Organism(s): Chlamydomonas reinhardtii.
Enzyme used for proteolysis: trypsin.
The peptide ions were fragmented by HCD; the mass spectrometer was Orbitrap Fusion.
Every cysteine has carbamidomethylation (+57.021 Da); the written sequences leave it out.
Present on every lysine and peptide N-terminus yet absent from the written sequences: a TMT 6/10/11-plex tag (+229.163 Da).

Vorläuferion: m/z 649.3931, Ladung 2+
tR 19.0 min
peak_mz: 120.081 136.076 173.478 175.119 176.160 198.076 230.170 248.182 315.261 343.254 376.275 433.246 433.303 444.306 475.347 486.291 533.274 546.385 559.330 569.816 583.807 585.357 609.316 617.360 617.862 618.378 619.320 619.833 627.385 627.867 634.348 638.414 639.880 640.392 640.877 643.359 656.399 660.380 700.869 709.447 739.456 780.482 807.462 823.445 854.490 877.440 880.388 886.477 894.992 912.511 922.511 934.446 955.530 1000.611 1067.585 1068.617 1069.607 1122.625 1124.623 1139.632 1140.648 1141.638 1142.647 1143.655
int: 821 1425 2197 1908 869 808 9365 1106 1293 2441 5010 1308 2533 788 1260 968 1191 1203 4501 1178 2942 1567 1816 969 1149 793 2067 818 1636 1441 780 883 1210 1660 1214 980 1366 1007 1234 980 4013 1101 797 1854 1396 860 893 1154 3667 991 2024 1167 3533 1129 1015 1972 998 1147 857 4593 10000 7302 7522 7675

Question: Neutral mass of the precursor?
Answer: Neutral mass = 2 × (m/z − 1.00728) = 1296.772 Da.

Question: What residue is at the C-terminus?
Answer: Lysine, K.

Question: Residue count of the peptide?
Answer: Peptide length = 7 residues.

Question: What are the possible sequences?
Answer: LTDTYVK
Conf.: 0.99

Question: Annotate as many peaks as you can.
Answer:
  376.275 y1 +K
  475.347 y2 +V
  638.414 y3 +Y
  739.456 y4 +T
  854.490 y5 +D
  955.530 y6 +T
  343.254 b1 +L
  444.306 b2 +T
  559.330 b3 +D
  660.380 b4 +T
  823.445 b5 +Y
  922.511 b6 +V
  315.261 a1
  640.392 precursor-H2O 2+
  640.877 precursor-NH3 2+
  136.076 imm Y
  230.170 tag ion

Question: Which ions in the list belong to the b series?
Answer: b1, b2, b3, b4, b5 and b6.

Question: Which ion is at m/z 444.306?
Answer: You are looking at b2 at m/z 444.306, which corresponds to the first 2 residues (LT), charge 1+.

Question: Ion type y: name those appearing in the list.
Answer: y1, y2, y3, y4, y5 and y6.